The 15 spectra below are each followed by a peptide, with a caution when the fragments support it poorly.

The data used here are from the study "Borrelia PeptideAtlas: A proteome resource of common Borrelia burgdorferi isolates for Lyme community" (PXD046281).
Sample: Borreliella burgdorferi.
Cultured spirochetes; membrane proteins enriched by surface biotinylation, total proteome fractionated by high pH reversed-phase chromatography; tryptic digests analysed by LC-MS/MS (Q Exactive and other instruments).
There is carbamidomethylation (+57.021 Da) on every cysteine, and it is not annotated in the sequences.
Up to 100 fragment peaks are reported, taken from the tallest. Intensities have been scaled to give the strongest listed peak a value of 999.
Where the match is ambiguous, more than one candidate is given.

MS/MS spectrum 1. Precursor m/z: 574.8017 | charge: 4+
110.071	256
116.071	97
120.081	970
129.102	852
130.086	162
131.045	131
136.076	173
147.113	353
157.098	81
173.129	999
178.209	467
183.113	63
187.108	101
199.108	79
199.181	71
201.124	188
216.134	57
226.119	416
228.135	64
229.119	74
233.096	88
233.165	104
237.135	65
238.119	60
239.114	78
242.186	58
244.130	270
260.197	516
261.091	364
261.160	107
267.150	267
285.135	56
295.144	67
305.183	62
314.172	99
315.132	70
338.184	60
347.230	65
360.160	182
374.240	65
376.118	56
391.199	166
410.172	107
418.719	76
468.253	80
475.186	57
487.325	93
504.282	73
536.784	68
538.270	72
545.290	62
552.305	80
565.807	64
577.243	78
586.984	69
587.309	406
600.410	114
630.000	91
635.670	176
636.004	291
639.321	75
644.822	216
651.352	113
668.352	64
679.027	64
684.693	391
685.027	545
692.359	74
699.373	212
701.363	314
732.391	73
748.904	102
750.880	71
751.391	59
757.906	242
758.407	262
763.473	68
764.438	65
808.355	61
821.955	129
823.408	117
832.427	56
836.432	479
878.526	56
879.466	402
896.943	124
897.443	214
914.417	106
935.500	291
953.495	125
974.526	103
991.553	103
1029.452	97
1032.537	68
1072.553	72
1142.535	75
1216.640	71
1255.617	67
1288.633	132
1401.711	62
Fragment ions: 147.113 -> y1, 260.197 -> y2, 552.305 -> y4, 699.373 -> y5, 836.432 -> y6, 418.719 -> y6++, 935.500 -> y7, 468.253 -> y7++, 1072.553 -> y8, 536.784 -> y8++, 587.309 -> y9++, 1288.633 -> y10, 644.822 -> y10++, 1401.711 -> y11, 701.363 -> y11++, 757.906 -> y12++, 821.955 -> y13++, 879.466 -> y14++, 635.670 -> y15+++, 684.693 -> y16+++, 129.102 -> y1-H2O, 130.086 -> y1-NH3, 242.186 -> y2-H2O, 692.359 -> y11-H2O++, 748.904 -> y12-H2O++, 201.124 -> int(ID-CO), 216.134 -> int(DK-CO), 229.119 -> int(ID), 233.165 -> int(IF-CO), 237.135 -> int(HV), 239.114 -> int(TH), 244.130 -> int(DK), 261.160 -> int(IF), 267.150 -> int(FF-CO), 285.135 -> int(HF), 295.144 -> int(FF), 338.184 -> int(THV), 391.199 -> int(FDK), 410.172 -> int(FFD), 504.282 -> int(FDKL), 538.270 -> int(FFDK), 577.243 -> int(HFYE), 110.071 -> immonium H, 120.081 -> immonium F, 136.076 -> immonium Y, 636.004 -> y15+++ isotope, 685.027 -> y16+++ isotope, 758.407 -> y12++ isotope
Top candidate: [Acetyl]-SIFFDKLIDTHVHFYELK via the M+2 peak (very strong, 99%)

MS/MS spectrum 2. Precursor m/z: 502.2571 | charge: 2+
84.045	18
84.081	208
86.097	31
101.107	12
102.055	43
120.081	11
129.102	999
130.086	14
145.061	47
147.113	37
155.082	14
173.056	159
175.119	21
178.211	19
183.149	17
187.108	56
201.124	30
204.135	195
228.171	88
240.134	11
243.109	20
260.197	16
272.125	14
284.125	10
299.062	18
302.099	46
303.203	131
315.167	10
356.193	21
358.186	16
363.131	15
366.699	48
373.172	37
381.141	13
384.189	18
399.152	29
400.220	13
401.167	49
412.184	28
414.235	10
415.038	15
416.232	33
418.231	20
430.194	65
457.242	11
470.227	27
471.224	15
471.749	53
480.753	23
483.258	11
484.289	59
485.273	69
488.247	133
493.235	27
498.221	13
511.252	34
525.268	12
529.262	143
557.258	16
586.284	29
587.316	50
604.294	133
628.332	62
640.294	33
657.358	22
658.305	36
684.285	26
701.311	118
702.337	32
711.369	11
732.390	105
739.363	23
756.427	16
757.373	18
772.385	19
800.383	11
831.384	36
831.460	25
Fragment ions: 204.135 -> y2, 303.203 -> y3, 418.231 -> y4, 604.294 -> y6, 732.390 -> y7, 366.699 -> y7++, 831.460 -> y8, 416.232 -> y8++, 187.108 -> y2-NH3, 400.220 -> y4-H2O, 529.262 -> y5-H2O, 586.284 -> y6-H2O, 358.186 -> y7-NH3++, 302.099 -> int(GED), 315.167 -> int(KGE), 401.167 -> int(GEDV), 414.235 -> int(VKGE), 430.194 -> int(KGED), 84.045 -> immonium E-H2O, 84.081 -> immonium K-NH3, 101.107 -> immonium K, 102.055 -> immonium E
Top candidate: [Acetyl]-EVKGEDVKG via the M+1 peak (strong, 90%)

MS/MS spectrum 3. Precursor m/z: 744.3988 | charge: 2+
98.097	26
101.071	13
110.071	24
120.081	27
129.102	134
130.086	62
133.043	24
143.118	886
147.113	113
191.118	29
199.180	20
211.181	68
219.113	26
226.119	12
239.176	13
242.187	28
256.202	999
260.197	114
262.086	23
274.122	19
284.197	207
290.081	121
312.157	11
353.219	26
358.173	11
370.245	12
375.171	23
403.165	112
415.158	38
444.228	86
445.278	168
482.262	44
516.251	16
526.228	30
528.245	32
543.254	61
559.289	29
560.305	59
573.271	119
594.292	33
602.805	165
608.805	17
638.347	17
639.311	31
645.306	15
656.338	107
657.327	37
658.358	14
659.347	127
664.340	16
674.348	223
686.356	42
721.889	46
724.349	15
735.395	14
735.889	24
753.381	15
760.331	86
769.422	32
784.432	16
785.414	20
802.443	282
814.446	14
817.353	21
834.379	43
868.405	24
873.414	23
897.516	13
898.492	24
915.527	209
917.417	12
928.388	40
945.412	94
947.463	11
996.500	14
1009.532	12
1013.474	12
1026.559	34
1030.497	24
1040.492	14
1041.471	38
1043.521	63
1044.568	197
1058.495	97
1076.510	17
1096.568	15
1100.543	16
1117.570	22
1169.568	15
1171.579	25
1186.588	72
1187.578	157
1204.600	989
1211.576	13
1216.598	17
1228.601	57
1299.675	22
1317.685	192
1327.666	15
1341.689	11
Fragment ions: 147.113 -> y1, 260.197 -> y2, 638.347 -> y5, 1076.510 -> y8, 1204.600 -> y9, 602.805 -> y9++, 1317.685 -> y10, 659.347 -> y10++, 284.197 -> b2, 1228.601 -> b9, 1341.689 -> b10, 129.102 -> y1-H2O, 130.086 -> y1-NH3, 242.187 -> y2-H2O, 1058.495 -> y8-H2O, 1186.588 -> y9-H2O, 1187.578 -> y9-NH3, 594.292 -> y9-NH3++, 1299.675 -> y10-H2O, 947.463 -> b7-NH3, 1211.576 -> b9-NH3, 143.118 -> a1, 256.202 -> a2, 735.395 -> precursor-H2O++, 735.889 -> precursor-NH3++, 101.071 -> immonium Q
Top candidate: [Acetyl]-KLKM[Oxidation]QYNYTLK (strong, 95%)

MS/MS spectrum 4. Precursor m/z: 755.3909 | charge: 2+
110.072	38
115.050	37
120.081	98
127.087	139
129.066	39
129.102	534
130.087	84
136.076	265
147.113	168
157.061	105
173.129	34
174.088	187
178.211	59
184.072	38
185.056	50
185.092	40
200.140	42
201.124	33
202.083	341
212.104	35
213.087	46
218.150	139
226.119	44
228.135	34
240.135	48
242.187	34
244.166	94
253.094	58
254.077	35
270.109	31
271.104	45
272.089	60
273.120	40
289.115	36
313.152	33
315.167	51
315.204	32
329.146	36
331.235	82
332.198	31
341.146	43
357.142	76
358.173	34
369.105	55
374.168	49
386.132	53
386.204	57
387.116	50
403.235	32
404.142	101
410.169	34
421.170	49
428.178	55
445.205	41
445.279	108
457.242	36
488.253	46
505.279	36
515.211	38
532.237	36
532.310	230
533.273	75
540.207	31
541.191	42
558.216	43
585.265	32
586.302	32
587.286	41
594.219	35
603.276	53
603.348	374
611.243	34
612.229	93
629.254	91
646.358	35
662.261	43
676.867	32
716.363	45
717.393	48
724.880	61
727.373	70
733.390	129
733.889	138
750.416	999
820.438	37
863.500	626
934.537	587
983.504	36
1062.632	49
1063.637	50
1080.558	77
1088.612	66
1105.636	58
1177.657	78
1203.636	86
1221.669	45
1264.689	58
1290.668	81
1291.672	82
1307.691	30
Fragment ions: 147.113 -> y1, 218.150 -> y2, 331.235 -> y3, 445.279 -> y4, 532.310 -> y5, 603.348 -> y6, 750.416 -> y7, 863.500 -> y8, 934.537 -> y9, 202.083 -> b2, 289.115 -> b3, 404.142 -> b4, 129.102 -> y1-H2O, 130.087 -> y1-NH3, 200.140 -> y2-H2O, 201.124 -> y2-NH3, 733.390 -> y7-NH3, 184.072 -> b2-H2O, 185.056 -> b2-NH3, 271.104 -> b3-H2O, 272.089 -> b3-NH3, 386.132 -> b4-H2O, 387.116 -> b4-NH3, 174.088 -> a2, 228.135 -> int(NL), 273.120 -> int(ASN), 315.167 -> int(SNL), 332.198 -> int(AIF), 386.204 -> int(ASNL), 403.235 -> int(AIFA), 120.081 -> immonium F
Top candidate: NSSDK[Acetyl]AIFASNLAK via the M+2 peak (moderate, 75%) / [Acetyl]-NSSDKAIFASNLAK via the M+2 peak (very weak, 10%)
The peaks do not settle the modification site.

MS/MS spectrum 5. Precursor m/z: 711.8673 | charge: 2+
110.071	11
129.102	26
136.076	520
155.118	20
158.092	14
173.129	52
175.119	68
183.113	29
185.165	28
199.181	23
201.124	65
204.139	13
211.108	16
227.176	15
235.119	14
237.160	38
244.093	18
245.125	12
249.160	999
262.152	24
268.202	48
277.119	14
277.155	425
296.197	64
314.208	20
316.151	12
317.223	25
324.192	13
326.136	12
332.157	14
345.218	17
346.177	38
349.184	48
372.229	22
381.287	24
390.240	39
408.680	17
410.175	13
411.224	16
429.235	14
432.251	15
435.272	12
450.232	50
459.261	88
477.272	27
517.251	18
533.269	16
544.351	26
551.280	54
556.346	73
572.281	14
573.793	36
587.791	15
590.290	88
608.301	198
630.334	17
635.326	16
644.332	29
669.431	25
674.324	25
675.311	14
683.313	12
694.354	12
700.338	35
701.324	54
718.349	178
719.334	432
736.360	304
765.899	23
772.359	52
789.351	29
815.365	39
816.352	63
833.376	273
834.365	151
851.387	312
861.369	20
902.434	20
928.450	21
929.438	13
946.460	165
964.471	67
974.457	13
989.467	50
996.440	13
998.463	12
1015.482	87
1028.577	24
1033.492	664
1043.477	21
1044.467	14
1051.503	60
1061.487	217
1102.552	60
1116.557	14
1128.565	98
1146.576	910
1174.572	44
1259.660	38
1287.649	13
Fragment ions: 718.349 -> y7, 833.376 -> y8, 946.460 -> y9, 1033.492 -> y10, 1146.576 -> y11, 1259.660 -> y12, 277.155 -> b2, 390.240 -> b3, 477.272 -> b4, 700.338 -> y7-H2O, 815.365 -> y8-H2O, 816.352 -> y8-NH3, 928.450 -> y9-H2O, 929.438 -> y9-NH3, 1015.482 -> y10-H2O, 1128.565 -> y11-H2O, 372.229 -> b3-H2O, 459.261 -> b4-H2O, 249.160 -> a2, 173.129 -> int(IS-CO), 183.113 -> int(IS-H2O), 199.181 -> int(LI-CO), 201.124 -> int(IS), 227.176 -> int(LI), 296.197 -> int(LIS-H2O), 314.208 -> int(LIS), 316.151 -> int(SLN[Deamidated]), 429.235 -> int(ISLN[Deamidated]), 136.076 -> immonium Y
Top candidate: YLISLN[Deamidated]DLSDVGL (strong, 90%)

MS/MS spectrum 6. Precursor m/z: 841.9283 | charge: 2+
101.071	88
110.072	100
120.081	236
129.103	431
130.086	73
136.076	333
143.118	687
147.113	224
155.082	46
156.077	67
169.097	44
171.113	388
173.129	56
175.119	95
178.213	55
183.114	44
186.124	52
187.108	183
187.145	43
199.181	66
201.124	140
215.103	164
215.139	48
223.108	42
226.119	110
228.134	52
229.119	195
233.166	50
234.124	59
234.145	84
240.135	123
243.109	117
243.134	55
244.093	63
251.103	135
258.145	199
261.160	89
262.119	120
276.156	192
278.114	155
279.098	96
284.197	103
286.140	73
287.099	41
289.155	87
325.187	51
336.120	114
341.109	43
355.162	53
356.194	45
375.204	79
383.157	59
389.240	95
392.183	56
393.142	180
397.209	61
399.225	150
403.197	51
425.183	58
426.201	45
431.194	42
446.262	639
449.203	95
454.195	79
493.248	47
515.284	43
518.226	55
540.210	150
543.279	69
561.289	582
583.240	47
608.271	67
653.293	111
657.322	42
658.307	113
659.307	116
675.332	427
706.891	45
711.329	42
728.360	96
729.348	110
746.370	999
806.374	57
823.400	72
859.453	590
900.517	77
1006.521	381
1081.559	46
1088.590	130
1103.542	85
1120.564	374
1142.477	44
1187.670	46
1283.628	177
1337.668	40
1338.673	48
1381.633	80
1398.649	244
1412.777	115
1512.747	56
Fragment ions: 147.113 -> y1, 276.156 -> y2, 389.240 -> y3, 446.262 -> y4, 561.289 -> y5, 675.332 -> y6, 746.370 -> y7, 859.453 -> y8, 1006.521 -> y9, 1120.564 -> y10, 1283.628 -> y11, 1398.649 -> y12, 171.113 -> b2, 284.197 -> b3, 399.225 -> b4, 823.400 -> b7, 129.103 -> y1-H2O, 130.086 -> y1-NH3, 258.145 -> y2-H2O, 543.279 -> y5-H2O, 657.322 -> y6-H2O, 728.360 -> y7-H2O, 729.348 -> y7-NH3, 1381.633 -> y12-NH3, 659.307 -> b6-NH3, 806.374 -> b7-NH3, 143.118 -> a2, 201.124 -> int(ID-CO), 215.139 -> int(IE-CO), 229.119 -> int(ID), 233.166 -> int(FI-CO), 234.124 -> int(NF-CO), 243.134 -> int(IE), 251.103 -> int(DY-CO), 261.160 -> int(FI), 262.119 -> int(NF), 278.114 -> int(YN), 279.098 -> int(DY), 286.140 -> int(N[Deamidated]GI), 287.099 -> int(NN[Deamidated]G), 375.204 -> int(NFI), 392.183 -> int(IDY), 393.142 -> int(DYN), 425.183 -> int(YNF), 540.210 -> int(DYNF), 120.081 -> immonium F, 136.076 -> immonium Y
Top candidate: GIIDYNFIANN[Deamidated]GIEK via the M+1 peak (strong, 95%)

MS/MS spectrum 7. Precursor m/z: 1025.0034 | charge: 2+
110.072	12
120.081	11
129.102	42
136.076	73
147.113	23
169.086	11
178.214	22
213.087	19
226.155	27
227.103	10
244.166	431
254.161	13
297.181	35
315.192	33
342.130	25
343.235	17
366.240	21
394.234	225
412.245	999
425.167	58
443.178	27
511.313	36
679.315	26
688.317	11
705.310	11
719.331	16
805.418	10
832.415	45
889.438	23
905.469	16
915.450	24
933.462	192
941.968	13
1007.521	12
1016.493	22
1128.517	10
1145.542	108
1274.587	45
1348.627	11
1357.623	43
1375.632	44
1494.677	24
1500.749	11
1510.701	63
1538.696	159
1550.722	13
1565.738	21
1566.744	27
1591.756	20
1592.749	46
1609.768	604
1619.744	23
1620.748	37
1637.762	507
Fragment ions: none made
Top candidate: no peptide assigned

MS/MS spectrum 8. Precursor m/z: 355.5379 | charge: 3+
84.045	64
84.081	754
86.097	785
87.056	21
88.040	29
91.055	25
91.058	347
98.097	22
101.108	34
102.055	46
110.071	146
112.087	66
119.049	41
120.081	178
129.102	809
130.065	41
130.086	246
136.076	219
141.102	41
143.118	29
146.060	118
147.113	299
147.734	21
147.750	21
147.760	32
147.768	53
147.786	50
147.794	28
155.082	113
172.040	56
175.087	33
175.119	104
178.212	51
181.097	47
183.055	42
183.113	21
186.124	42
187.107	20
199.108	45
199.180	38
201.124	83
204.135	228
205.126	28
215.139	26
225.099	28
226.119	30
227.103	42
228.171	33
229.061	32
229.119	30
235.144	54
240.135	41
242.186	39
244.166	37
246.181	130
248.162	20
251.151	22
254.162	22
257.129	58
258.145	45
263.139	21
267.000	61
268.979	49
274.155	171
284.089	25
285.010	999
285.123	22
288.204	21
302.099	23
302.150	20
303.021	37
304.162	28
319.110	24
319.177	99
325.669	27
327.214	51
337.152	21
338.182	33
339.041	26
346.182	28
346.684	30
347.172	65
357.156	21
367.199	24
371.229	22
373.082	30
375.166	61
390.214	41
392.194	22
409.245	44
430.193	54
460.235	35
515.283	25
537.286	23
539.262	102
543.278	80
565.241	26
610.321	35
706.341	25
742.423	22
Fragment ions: 147.113 -> y1, 246.181 -> y2, 201.124 -> b2, 543.278 -> b5, 706.341 -> b6, 129.102 -> y1-H2O, 130.086 -> y1-NH3, 228.171 -> y2-H2O, 183.113 -> b2-H2O, 515.283 -> a5, 430.193 -> int(SNIN[Deamidated]), 84.081 -> immonium K-NH3, 86.097 -> immonium L/I, 87.056 -> immonium N, 101.108 -> immonium K, 136.076 -> immonium Y
Top candidate: ISNIN[Deamidated]YLVK (moderate, 65%) / ISN[Deamidated]INYLVK (very weak, 35%)
The peaks do not settle the modification site.

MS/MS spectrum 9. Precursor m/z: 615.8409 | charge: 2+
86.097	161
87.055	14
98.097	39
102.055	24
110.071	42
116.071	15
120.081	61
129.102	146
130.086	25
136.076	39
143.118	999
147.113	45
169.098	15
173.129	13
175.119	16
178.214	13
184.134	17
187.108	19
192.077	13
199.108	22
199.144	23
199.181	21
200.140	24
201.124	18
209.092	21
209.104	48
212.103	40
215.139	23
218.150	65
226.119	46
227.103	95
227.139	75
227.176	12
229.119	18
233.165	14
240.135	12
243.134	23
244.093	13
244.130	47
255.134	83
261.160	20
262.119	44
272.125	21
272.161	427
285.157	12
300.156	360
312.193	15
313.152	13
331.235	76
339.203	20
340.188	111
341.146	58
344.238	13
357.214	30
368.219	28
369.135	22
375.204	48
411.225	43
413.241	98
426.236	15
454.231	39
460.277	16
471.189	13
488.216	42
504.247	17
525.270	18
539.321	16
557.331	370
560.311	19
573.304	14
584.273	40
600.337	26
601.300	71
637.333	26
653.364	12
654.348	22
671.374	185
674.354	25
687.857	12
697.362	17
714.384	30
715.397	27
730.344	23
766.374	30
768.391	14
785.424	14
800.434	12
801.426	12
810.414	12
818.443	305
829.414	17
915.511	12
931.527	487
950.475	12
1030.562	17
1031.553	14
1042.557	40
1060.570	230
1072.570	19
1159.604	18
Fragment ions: none made
Top candidate: no peptide assigned

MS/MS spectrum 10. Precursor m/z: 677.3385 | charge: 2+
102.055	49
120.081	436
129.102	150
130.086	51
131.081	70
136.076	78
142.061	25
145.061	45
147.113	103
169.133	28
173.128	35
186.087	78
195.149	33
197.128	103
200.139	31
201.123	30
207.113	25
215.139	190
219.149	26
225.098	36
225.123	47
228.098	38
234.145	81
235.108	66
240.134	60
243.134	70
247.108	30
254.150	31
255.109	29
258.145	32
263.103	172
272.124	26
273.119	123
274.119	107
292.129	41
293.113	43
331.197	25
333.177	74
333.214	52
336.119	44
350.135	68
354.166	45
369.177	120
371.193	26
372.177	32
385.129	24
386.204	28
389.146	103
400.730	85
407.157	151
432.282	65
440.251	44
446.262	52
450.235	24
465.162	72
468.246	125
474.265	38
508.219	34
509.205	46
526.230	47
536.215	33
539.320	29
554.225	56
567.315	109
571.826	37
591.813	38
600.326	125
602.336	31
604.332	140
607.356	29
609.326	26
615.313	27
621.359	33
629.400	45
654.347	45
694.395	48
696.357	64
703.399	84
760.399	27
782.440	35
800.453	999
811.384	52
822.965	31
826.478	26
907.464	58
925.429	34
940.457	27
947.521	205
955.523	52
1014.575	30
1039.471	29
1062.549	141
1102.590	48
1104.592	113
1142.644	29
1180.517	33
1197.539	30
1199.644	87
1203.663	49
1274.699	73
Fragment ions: none made
Top candidate: none found

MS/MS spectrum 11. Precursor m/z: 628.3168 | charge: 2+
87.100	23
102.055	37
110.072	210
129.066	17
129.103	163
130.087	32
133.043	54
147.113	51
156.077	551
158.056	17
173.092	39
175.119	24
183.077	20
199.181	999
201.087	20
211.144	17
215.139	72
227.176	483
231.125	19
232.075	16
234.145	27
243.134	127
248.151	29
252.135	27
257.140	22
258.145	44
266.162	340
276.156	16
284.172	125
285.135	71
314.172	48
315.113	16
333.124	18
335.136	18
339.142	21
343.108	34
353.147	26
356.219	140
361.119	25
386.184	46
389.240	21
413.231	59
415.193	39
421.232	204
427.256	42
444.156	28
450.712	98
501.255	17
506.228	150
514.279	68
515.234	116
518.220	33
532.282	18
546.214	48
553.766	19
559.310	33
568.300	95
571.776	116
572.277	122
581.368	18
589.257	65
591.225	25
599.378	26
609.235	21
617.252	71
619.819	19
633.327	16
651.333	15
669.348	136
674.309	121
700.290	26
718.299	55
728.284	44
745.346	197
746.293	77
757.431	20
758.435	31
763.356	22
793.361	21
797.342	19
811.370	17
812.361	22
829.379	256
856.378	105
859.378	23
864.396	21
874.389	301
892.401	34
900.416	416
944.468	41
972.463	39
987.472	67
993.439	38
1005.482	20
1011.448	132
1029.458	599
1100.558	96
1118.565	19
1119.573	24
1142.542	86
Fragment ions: 147.113 -> y1, 284.172 -> y2, 900.416 -> y7, 450.712 -> y7++, 1029.458 -> y8, 515.234 -> y8++, 1142.542 -> y9, 571.776 -> y9++, 227.176 -> b2, 356.219 -> b3, 972.463 -> b8, 129.103 -> y1-H2O, 130.087 -> y1-NH3, 266.162 -> y2-H2O, 1011.448 -> y8-H2O, 506.228 -> y8-H2O++, 199.181 -> a2, 944.468 -> a8, 215.139 -> int(LE-CO), 243.134 -> int(LE), 102.055 -> immonium E, 110.072 -> immonium H, 572.277 -> y9++ isotope
Top candidate: LLESEN[Deamidated]ERHK (very strong, 99%)

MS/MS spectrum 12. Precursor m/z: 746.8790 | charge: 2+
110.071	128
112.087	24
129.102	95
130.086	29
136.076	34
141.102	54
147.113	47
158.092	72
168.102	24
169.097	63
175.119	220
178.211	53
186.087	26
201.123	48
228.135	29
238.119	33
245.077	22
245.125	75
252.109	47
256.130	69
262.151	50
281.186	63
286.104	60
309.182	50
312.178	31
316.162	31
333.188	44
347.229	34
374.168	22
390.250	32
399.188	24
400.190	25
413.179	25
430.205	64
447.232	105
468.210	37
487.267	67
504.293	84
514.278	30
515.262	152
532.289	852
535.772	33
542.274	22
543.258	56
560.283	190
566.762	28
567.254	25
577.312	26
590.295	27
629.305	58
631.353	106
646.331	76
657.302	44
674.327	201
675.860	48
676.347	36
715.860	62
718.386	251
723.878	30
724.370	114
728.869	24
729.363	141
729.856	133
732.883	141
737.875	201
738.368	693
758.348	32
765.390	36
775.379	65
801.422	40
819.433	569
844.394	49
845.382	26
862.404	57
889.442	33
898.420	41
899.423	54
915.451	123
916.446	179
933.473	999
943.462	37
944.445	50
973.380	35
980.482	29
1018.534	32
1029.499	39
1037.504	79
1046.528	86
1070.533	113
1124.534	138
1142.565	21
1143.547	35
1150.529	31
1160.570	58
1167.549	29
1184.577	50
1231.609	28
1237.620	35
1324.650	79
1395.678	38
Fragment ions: none made
Top candidate: no peptide assigned

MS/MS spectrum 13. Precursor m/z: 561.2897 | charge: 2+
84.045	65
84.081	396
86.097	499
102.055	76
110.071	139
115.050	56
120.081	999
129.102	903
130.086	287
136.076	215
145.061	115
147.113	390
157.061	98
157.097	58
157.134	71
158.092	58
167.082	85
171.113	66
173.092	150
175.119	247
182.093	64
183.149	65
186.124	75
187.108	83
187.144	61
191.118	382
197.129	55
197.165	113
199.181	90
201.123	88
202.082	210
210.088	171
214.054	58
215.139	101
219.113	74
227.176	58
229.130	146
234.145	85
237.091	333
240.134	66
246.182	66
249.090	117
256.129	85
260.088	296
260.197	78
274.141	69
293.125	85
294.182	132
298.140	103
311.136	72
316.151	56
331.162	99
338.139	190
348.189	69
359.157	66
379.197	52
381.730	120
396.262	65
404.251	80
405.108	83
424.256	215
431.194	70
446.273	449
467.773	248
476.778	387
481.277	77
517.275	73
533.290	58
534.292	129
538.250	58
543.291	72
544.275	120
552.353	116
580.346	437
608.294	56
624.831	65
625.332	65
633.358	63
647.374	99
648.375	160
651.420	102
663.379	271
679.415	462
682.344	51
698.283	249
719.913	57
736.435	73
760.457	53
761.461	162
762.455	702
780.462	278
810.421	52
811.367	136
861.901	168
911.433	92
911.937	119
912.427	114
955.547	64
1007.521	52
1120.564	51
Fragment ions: none made
Top candidate: unidentified

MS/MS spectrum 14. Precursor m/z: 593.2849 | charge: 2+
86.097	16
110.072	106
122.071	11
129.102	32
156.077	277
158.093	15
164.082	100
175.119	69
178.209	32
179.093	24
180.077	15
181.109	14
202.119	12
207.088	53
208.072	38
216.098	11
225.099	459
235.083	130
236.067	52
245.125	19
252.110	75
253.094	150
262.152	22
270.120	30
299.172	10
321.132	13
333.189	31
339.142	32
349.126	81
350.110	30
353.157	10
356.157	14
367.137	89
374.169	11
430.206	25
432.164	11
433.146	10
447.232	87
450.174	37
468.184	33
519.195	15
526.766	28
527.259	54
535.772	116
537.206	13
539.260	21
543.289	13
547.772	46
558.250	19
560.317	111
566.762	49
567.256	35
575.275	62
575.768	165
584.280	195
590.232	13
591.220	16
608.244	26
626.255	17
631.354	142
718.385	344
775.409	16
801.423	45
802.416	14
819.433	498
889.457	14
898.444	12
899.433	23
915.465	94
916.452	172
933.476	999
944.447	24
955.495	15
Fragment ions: 175.119 -> y1, 262.152 -> y2, 333.189 -> y3, 447.232 -> y4, 560.317 -> y5, 631.354 -> y6, 718.385 -> y7, 819.433 -> y8, 933.476 -> y9, 535.772 -> y10++, 253.094 -> b2, 367.137 -> b3, 468.184 -> b4, 626.255 -> b6, 158.093 -> y1-NH3, 245.125 -> y2-NH3, 430.206 -> y4-NH3, 543.289 -> y5-NH3, 801.423 -> y8-H2O, 915.465 -> y9-H2O, 916.452 -> y9-NH3, 526.766 -> y10-H2O++, 527.259 -> y10-NH3++, 235.083 -> b2-H2O, 236.067 -> b2-NH3, 349.126 -> b3-H2O, 350.110 -> b3-NH3, 450.174 -> b4-H2O, 537.206 -> b5-H2O, 608.244 -> b6-H2O, 225.099 -> a2, 339.142 -> a3, 584.280 -> precursor-H2O++, 216.098 -> int(NT), 252.110 -> int(HN), 299.172 -> int(AIN), 353.157 -> int(HNT), 374.169 -> int(NTSA), 86.097 -> immonium L/I, 110.072 -> immonium H, 802.416 -> y8-H2O isotope
Top candidate: N[Deamidated]HNTSAINASR (very strong, 99%)

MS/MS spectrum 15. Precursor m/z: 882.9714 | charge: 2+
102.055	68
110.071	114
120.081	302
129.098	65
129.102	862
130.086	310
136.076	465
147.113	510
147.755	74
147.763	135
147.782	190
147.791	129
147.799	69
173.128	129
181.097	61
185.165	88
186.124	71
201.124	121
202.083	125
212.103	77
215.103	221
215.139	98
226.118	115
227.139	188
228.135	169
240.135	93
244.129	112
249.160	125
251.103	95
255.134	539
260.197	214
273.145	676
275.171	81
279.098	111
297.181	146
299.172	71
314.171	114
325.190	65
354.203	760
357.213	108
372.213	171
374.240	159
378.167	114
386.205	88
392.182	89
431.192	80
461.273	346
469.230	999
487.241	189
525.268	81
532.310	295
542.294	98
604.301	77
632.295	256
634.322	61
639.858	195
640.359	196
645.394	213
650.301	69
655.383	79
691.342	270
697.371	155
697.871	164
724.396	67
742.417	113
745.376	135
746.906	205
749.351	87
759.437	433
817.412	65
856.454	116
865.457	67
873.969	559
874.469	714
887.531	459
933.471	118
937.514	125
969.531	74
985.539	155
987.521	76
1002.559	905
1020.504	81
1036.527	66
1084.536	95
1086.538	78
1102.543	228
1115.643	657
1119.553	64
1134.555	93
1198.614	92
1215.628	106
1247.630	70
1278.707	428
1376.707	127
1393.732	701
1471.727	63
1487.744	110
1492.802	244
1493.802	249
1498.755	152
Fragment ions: none made
Top candidate: none found